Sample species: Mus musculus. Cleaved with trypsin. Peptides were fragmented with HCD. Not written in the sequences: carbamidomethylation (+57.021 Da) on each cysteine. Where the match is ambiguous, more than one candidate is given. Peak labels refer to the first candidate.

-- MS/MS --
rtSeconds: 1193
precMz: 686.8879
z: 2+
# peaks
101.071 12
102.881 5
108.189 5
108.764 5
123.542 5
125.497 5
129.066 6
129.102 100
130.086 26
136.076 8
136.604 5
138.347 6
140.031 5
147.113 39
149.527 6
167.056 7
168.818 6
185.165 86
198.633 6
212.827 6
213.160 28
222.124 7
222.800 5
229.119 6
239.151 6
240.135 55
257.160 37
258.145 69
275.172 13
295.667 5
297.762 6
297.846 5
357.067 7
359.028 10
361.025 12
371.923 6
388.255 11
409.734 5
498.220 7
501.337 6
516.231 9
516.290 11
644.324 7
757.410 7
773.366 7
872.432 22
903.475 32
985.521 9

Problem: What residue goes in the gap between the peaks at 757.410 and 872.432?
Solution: The spacing of 115.022 matches aspartate (D), whose residue mass is 115.027.

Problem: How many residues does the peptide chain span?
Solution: The peptide is 12 residues long.

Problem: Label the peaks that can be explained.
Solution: y1+ +K 147.11, y2+ +Q 275.17, y3+ +I 388.26, y4+ +L 501.34, y8+ 903.48, y9++ +K 516.29, b2+ +LV 213.16, b7+ 757.41, b8+ +D 872.43, b9+ +L 985.52, y1-H2O+ 129.10, y1-NH3+ 130.09, y2-H2O+ 257.16, y2-NH3+ 258.15, a2+ 185.17, internal VE 229.12, Q immonium 101.07

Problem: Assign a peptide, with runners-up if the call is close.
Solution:
  LVEKGETDLIQK: 99%

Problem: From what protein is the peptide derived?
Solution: Leucine-rich PPR motif-containing protein, mitochondrial (Lrpprc, Q6PB66), residues 864 to 875.

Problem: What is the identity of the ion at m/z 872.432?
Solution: The peak at m/z 872.432 is assigned to b8+, which represents the first 8 residues (LVEKGETD), charge 1+.